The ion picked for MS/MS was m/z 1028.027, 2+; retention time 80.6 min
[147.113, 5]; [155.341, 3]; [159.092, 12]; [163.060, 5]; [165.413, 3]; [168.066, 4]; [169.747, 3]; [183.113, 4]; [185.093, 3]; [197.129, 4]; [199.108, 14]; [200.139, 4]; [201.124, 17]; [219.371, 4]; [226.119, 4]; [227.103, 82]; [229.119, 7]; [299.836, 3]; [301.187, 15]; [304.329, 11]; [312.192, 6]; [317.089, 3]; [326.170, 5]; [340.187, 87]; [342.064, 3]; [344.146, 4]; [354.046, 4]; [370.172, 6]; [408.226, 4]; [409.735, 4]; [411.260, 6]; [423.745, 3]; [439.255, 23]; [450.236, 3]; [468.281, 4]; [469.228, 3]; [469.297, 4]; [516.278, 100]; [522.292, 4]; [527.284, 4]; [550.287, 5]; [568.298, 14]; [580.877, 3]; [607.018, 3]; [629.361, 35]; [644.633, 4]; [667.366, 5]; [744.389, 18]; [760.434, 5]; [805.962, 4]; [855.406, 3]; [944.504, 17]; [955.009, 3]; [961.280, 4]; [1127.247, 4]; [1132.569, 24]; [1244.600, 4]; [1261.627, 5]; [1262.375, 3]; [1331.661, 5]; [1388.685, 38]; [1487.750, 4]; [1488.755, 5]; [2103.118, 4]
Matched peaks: 147.11 y1 +K | 516.28 y6 | 629.36 y7 +L | 744.39 y8 +D | 944.50 y10 +SI | 1132.57 y12 +GM | 1331.66 y14 +AQ | 1388.69 y15 +G | 1487.75 y16 +V | 229.12 b2 +EV | 326.17 b3 +P | 568.30 b5 +EL | 667.37 b6 +V | 550.29 b5-H2O | 201.12 a2 | 197.13 VP internal | 199.11 PE-CO internal | 227.10 PE internal | 340.19 PEL internal | 370.17 PGGGT internal | 439.26 VPEL internal | 1488.76 y16+i
Best hit: EVPELVGAQGMSIDLPGGGTK (98%)
Modified residues: none
Molecular formula: C88H147N23O31S
Calculated mass: 2054.0354 Da
Intensity explained: 73%
Bonds covered: 11 of 20
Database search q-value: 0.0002
Observed mass: 2054.039 Da
Order not fixed by the main ion series: E1-V2, E4-L5, A8-Q9, G10-M11, S12-I13, P16-T20

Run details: Digested with trypsin. Instrument of acquisition: Q Exactive.